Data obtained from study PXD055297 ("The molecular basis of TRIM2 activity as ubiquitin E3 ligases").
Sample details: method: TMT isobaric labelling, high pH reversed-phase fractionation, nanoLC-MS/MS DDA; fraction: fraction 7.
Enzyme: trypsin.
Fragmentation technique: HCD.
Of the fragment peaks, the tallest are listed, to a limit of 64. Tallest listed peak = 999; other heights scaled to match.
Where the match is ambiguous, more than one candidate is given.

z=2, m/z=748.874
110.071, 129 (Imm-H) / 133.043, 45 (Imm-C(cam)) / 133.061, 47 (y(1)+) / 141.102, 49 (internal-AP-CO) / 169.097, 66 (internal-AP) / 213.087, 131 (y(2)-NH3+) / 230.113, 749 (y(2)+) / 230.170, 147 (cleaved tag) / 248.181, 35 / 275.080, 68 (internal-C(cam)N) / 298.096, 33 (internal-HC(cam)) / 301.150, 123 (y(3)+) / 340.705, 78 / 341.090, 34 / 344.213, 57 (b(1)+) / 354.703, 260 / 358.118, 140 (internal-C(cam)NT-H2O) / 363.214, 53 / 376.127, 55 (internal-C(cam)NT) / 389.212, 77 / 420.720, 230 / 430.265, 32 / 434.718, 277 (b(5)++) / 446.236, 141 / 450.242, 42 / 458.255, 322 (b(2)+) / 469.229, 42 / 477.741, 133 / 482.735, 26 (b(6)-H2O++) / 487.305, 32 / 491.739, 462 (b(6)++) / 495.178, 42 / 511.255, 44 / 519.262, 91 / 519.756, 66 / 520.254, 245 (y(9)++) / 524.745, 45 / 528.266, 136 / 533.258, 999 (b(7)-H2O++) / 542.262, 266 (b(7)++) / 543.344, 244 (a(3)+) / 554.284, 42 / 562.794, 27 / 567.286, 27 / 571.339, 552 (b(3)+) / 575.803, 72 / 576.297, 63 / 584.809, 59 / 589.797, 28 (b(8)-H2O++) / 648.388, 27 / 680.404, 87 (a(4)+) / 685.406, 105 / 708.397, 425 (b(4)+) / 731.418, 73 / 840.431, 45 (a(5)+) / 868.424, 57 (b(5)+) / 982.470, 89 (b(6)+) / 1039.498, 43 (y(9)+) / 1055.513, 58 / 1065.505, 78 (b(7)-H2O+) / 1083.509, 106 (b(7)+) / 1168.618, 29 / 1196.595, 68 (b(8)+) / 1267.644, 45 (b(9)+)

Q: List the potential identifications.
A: (tmt)-NNIHC(cam)NTIAPN 0.99

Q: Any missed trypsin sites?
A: None present.

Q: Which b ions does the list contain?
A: b1, b2, b3, b4, b5, b6, b7, b8 and b9.

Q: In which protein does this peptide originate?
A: Peroxisomal multifunctional enzyme type 2 (Hsd17b4, P51660, Mus musculus), residues 185 to 195.

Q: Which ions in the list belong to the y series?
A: y1, y2, y3 and y9.